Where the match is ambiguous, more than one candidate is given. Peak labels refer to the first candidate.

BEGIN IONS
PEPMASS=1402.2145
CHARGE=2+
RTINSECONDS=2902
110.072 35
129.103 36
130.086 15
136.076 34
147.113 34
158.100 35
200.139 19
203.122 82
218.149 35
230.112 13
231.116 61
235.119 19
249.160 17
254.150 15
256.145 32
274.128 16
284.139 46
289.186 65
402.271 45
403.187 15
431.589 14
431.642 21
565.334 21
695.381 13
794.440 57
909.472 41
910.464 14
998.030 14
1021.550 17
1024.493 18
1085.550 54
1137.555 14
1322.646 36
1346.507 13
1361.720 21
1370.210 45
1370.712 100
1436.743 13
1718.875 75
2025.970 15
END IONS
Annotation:
- 1370.712: parent-CH4SO^2+i
- 203.122: a2
- 1718.875: y15
- 289.186: y3
- 231.116: b2
- 794.440: y7
- 1085.550: b10
- 284.139: int PW
- 1370.210: parent-CH4SO^2
- 402.271: y4
- 909.472: y8
- 129.103: y1-H2O
- 1322.646: y12
- 218.149: y2
- 110.072: immonium H
- 147.113: y1
- 136.076: immonium Y
- 256.145: int PW-CO
- 565.334: y5
- 235.119: int HP
- 200.139: y2-H2O
- 1024.493: y9
- 1021.550: b10-CH4SO
- 130.086: y1-NH3
- 230.112: int TQ
Ranked matches:
1. MVVSM[Oxidation]TLGLHPWIANIDDTQYLAAK, 90%
Modifications: oxidation on M5
Formula: C126H199N31O37S2
Calculated mass: 2802.4085 Da
Share of listed intensity explained: 81%

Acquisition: Sample from Homo sapiens. Digestion of the proteins employed trypsin. The fragmentation method was HCD.